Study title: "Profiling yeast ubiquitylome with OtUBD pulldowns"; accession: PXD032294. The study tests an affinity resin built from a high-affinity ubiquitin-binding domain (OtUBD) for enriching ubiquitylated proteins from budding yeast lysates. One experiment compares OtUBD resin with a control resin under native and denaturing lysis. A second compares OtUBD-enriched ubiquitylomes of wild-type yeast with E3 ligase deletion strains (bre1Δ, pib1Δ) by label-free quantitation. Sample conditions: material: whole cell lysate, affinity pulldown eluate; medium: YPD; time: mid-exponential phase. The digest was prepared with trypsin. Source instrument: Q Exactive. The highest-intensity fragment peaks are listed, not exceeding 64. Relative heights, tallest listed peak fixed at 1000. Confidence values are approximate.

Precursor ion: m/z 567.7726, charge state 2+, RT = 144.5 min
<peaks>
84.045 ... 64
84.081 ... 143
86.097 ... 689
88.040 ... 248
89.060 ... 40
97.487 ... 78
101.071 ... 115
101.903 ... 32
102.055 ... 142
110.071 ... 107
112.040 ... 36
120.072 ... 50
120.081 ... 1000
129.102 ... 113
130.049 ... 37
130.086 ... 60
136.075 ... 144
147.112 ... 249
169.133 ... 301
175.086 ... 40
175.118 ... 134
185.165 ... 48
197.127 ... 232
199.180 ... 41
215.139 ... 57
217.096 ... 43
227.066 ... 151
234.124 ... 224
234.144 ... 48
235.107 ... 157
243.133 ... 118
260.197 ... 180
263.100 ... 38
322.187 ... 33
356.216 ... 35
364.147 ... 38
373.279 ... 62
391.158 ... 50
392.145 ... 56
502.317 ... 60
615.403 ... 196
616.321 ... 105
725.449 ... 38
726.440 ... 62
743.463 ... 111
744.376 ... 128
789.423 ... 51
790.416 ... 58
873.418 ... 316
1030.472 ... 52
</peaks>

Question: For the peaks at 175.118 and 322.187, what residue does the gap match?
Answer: Measured gap 147.069 versus residue mass 147.068: a match to phenylalanine (F).

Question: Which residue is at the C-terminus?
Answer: That is arginine (R).

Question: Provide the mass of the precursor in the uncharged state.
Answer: In daltons, 1133.531, from (m/z − 1.00728) × 2.

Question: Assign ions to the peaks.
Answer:
m/z 175.12: y1
m/z 322.19: y2
m/z 616.32: y4
m/z 744.38: y5
m/z 873.42: y6
m/z 391.16: b3
m/z 234.12: a2
m/z 84.05: immonium E-H2O
m/z 101.07: immonium Q
m/z 102.06: immonium E
m/z 120.08: immonium F

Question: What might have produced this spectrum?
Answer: NFEQFFFR
How sure: 0.98
Close rivals: -

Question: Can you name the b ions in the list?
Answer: b3.